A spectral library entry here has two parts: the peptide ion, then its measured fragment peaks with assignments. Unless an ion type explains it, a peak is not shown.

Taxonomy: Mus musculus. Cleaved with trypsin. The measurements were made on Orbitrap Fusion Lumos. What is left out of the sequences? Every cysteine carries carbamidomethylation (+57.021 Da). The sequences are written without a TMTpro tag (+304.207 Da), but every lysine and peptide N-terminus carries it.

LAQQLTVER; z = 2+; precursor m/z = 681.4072
BEGIN PEAKS
[175.12,100.0%] (y1)
[418.30,65.6%] (b1)
[305.21,62.5%] (cleaved tag)
[489.34,48.1%] (b2)
[617.39,43.6%] (b3)
[745.45,35.7%] (b4)
[390.30,24.9%] (a1)
[328.16,17.7%] (internal-AQQ)
[504.28,17.2%] (y4)
[158.09,15.3%] (y1-17)
[944.52,13.3%] (y8)
[287.13,12.1%] (y2-17)
[617.36,11.5%] (y5)
[112.09,10.0%] (imm(R-17))
END PEAKS
Assignment confidence: almost certain